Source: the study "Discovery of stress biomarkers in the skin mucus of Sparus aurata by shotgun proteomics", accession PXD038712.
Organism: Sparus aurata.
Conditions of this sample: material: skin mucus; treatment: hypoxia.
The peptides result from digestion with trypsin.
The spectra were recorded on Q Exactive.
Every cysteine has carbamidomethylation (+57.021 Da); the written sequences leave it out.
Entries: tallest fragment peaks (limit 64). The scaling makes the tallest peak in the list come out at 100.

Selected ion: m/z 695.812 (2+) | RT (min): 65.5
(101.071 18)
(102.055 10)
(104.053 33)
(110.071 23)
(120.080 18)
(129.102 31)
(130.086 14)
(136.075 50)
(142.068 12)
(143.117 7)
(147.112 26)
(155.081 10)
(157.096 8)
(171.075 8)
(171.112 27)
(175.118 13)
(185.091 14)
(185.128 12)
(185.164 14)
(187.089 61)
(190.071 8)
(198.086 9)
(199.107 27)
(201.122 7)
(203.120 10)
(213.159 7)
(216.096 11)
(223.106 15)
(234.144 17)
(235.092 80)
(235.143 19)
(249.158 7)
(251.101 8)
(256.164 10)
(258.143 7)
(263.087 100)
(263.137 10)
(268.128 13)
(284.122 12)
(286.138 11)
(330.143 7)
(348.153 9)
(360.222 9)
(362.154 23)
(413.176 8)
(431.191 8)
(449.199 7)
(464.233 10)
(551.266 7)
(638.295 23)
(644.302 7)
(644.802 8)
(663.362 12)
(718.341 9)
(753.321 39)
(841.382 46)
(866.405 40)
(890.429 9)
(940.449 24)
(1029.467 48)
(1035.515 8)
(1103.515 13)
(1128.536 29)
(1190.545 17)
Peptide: MMVYLDSSTESK
Confidence: near certain, 99%
Elemental formula: C58H95N13O22S2
Monoisotopic mass: 1389.6156 Da
Cleavages seen: 9 of 11
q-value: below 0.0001
From protein: N-alpha-acetyltransferase 15, NatA auxiliary subunit (NAA15, A0A671YSV6)
Position in protein: 808-819
Measured neutral mass: 1389.609 Da
Annotated peaks: y(1) = 147.112, y(2) = 234.144, y(4) = 464.233, y(5) = 551.266, y(8) = 866.405, y(9) = 1029.467, y(10) = 1128.536, b(2) = 263.087, b(3) = 362.154, b(5) = 638.295, b(6) = 753.321, y(1)-H2O = 129.102, y(1)-NH3 = 130.086, a(2) = 235.092, internal VY-CO = 235.143, internal VY = 263.137, imm(E) = 102.055, imm(M) = 104.053, imm(Y) = 136.075
Probably mixed in: TPSYVSCSFGGVK (2+, m/z 694.83): b(2) = 199.107, b(3) = 286.138, y(4) = 360.222, b(4) = 449.199, y(8) = 841.382, y(9) = 940.449, y(10) = 1103.515, y(11) = 1190.545